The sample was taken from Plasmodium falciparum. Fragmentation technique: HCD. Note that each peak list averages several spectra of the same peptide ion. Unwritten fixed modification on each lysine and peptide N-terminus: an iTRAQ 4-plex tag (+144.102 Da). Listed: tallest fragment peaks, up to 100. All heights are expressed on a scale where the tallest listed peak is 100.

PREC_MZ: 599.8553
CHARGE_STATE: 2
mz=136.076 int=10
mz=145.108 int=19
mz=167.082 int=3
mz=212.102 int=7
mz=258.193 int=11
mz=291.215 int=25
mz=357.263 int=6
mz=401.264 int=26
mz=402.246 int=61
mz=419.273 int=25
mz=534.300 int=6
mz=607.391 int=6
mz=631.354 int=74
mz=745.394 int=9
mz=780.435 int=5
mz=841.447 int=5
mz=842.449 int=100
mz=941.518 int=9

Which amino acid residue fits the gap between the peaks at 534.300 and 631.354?
Gap: 97.054 | Match: proline (P) | Residue mass: 97.053

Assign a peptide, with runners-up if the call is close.
* LVPNPDQK	confident

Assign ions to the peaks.
145.108 whole tag, 212.102 internal-PN, 258.193 b1+, 291.215 y1+, 357.263 b2+, 401.264 y2-H2O+, 402.246 y2-NH3+, 419.273 y2+, 534.300 y3+, 631.354 y4+, 745.394 y5+, 780.435 b6+, 842.449 y6+, 941.518 y7+

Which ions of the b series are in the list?
b1, b2 and b6.

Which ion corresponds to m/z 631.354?
Peak m/z 631.354 -> y4+: the last 4 residues (PDQK), charge 1+.

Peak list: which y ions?
y1, y2, y3, y4, y5, y6 and y7.